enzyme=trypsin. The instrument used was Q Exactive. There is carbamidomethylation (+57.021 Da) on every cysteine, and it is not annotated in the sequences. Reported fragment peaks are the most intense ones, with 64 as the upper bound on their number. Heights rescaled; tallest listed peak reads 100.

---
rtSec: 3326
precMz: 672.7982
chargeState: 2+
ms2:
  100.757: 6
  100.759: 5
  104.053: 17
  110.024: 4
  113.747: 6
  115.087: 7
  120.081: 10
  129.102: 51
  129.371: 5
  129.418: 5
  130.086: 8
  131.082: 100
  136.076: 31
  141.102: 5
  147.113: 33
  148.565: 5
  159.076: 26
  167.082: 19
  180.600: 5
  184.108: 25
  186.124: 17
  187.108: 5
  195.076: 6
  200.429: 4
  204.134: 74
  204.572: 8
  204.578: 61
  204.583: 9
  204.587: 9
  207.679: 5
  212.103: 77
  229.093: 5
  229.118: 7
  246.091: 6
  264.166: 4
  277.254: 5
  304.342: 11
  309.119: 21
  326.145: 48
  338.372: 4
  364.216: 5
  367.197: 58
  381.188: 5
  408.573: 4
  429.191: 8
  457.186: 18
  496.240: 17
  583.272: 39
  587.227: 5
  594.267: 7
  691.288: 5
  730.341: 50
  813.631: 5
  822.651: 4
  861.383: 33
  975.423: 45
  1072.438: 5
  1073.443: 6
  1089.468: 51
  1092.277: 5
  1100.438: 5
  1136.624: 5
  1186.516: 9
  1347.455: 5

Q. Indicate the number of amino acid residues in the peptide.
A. Number of residues: 12.

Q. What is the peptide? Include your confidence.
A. SAPNNMFSEYGK
Probability correct: 99%

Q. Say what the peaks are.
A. a2 (131.082), int PN (212.103), y2 (204.134), y3 (367.197), y9 (1089.468), y1-H2O (129.102), y6 (730.341), int PNN (326.145), y8 (975.423), y5 (583.272), y1 (147.113), y7 (861.383), immonium Y (136.076), b2 (159.076), int PN-CO (184.108), int PNNM (457.186), y2-H2O (186.124), immonium M (104.053), y4 (496.240), immonium F (120.081), y10 (1186.516), y1-NH3 (130.086), int NM (246.091), y9-NH3 13C (1073.443), int NN (229.093), int PNNMFS (691.288), y9-NH3 (1072.438), y2-NH3 (187.108)

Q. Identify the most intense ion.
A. m/z 131.082 represents a2, namely the first 2 residues (SA), charge 1+, minus CO.

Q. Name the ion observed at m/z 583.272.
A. The peak at m/z 583.272 is y5: the last 5 residues (SEYGK), charge 1+.